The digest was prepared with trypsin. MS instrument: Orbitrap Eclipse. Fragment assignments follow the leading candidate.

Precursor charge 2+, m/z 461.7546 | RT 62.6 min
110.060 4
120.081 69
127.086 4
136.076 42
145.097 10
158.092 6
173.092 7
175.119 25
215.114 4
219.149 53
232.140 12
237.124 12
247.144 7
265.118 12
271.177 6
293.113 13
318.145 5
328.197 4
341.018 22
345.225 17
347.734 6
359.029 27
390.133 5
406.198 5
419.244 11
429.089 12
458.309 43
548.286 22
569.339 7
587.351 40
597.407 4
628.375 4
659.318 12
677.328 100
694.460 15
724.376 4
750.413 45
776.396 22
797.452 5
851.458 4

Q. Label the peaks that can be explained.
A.
136.08,imm(Y)
145.10,a2
158.09,y1-NH3
173.09,b2
175.12,y1
215.11,y2-NH3
232.14,y2
318.15,b3-H2O
328.20,y3-NH3
345.23,y3
406.20,int. YEL
458.31,y4
569.34,y5-H2O
587.35,y5
750.41,y6
851.46,y7

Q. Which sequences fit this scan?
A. {"ATYELLGR": "99%"}
Probably co-isolated: FVEEMIR (2+, m/z 462.24): b2 247.14, y3 419.24, y4 548.29, y5 677.33, y6 776.40